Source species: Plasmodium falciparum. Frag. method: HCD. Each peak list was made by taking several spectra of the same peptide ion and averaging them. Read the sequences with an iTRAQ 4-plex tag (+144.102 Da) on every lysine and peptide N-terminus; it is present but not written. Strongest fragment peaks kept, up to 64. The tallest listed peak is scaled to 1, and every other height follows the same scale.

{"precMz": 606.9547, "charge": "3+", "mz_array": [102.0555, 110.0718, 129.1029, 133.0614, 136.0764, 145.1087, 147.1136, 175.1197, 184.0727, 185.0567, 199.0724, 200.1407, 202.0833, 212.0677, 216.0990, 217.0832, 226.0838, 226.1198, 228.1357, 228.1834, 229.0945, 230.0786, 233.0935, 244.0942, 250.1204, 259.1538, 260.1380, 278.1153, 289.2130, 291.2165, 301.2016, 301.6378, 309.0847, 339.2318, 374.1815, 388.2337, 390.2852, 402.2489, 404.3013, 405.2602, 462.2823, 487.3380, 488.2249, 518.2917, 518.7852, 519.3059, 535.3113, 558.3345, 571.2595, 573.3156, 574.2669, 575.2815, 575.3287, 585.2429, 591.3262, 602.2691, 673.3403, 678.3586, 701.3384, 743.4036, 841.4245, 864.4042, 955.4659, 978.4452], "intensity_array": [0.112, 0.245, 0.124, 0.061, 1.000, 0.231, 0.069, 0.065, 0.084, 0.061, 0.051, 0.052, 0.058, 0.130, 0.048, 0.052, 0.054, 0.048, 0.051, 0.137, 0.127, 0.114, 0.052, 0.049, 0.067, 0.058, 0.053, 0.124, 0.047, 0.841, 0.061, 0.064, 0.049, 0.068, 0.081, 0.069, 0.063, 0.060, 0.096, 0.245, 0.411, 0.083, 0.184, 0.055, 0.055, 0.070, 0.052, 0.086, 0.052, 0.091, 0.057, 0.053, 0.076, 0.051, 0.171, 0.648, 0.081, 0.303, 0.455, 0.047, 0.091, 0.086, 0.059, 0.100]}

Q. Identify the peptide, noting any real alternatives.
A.
- DNNNVYNYSEGNK - 99%

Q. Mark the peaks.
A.
Y immonium	136.0764
y1	291.2165
b4	602.2691
b5	701.3384
y3	462.2823
y5	678.3586
y2	405.2602
intact tag	145.1087
b3	488.2249
y4	591.3262
internal-NN	229.0945
internal-YN	278.1153
E immonium	102.0555
b7	978.4452
y6	841.4245
y4-H2O	573.3156
b6	864.4042
b2	374.1815
a5	673.3403
y2-NH3	388.2337
internal-YN-CO	250.1204
y7	955.4659
a4	574.2669
b1	260.1380
internal-SE	217.0832
internal-SE-H2O	199.0724
b4-NH3	585.2429

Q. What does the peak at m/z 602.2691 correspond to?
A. m/z 602.2691 is due to b4, that is, the first 4 residues (DNNN), charge 1+.

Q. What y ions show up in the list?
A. y1, y2, y3, y4, y5, y6 and y7.

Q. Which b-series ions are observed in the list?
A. b1, b2, b3, b4, b5, b6 and b7.